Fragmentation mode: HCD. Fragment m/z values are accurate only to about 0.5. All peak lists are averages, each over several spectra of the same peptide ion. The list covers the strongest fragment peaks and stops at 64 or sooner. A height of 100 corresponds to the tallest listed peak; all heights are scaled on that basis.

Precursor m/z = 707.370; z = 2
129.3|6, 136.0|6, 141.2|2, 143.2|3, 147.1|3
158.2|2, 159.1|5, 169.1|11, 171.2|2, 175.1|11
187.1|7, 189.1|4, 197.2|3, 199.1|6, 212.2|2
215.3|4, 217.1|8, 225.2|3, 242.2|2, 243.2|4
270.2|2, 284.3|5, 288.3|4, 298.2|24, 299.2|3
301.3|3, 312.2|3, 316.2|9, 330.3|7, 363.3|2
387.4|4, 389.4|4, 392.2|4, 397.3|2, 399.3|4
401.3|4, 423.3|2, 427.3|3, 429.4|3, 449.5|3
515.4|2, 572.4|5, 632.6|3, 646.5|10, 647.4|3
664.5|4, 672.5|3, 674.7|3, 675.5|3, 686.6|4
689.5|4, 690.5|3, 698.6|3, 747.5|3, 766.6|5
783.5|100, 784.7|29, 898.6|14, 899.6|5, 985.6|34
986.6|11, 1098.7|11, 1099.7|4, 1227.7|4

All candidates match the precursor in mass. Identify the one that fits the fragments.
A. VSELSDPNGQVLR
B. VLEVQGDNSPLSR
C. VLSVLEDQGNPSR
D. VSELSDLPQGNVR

Answer A: VSELSDPNGQVLR.

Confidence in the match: 99%
Assigned peaks:
y1-NH3 158.2
a2 159.1
b2-H2O 169.1
y1 175.1
b2 187.1
y2-H2O 270.2
b3-H2O 298.2
b3 316.2
y3 387.4
a4 401.3
b4 429.4
y4 515.4
y5 572.4
y6 686.6
parent-H2O++ 698.6
y7-NH3 766.6
y7 783.5
y7 isotope 784.7
y8 898.6
y9 985.6
y9 isotope 986.6
y10 1098.7
y10 isotope 1099.7
y11 1227.7